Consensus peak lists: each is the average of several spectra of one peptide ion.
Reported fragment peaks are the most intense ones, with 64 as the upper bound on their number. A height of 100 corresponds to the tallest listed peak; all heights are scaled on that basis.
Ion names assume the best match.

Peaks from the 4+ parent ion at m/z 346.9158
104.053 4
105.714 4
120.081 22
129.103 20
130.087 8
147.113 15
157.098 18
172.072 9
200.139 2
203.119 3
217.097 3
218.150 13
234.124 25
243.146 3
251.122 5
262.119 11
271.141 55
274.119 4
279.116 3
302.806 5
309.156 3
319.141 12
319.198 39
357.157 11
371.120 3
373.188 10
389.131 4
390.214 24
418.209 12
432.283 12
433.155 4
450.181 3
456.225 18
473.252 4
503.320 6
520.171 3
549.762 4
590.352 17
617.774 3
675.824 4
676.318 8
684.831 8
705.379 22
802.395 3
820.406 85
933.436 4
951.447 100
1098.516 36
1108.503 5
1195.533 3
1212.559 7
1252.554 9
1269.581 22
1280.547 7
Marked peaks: 147.113 -> y1, 218.150 -> y2, 319.198 -> y3, 432.283 -> y4, 503.320 -> y5, 590.352 -> y6, 705.379 -> y7, 820.406 -> y8, 157.098 -> b2, 271.141 -> b3, 418.209 -> b4, 130.087 -> y1-NH3, 200.139 -> y2-H2O, 802.395 -> y8-H2O, 129.103 -> a2, 243.146 -> a3, 390.214 -> a4, 172.072 -> internal GN, 234.124 -> internal NF-CO, 262.119 -> internal NF, 319.141 -> internal GNF, 389.131 -> internal DDSA, 104.053 -> immonium M, 120.081 -> immonium F
Best match: VGNFM[+15.9949]DDSAITAK, confident
Chemical formula: C58H93N15O22S
Calculated mass: 1383.6340 Da
Share of listed intensity explained: 59%
Species: Escherichia coli
Stretches of unproven order: V1-G2

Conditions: Sample species: Escherichia coli. Ions fragmented via HCD.